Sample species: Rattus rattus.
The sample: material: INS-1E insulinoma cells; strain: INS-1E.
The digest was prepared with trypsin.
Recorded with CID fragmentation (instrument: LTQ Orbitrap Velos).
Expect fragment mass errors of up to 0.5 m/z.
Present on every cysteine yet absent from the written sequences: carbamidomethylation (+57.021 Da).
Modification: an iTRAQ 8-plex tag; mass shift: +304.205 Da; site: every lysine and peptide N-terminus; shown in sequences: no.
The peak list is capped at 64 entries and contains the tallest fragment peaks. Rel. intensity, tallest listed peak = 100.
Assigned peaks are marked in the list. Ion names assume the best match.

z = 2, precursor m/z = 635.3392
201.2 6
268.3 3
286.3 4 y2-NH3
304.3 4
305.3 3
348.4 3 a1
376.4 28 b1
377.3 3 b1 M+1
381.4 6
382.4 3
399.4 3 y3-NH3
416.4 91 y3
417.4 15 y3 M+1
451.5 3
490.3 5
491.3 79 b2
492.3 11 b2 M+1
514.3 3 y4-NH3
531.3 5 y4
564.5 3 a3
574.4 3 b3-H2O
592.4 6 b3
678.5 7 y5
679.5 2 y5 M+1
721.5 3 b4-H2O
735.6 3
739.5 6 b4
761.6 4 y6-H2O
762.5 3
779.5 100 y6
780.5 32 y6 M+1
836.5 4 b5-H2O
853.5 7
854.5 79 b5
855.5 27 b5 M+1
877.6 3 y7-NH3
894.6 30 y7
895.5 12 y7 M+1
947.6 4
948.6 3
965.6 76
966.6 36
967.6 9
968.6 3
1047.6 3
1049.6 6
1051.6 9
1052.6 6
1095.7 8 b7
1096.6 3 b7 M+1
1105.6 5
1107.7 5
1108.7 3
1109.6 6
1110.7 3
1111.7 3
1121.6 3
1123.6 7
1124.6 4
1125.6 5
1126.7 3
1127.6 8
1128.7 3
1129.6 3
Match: ADTFDLQR [very high]
Chemical formula: C48[13C]7H88N15[15N]O18; Precursor mass error: -2.3 ppm; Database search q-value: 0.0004; Protein: Tumor suppressor candidate 3 (Tusc3, A0A0G2KAE2); Residues: 163-170; Precursor neutral mass: 1268.664 Da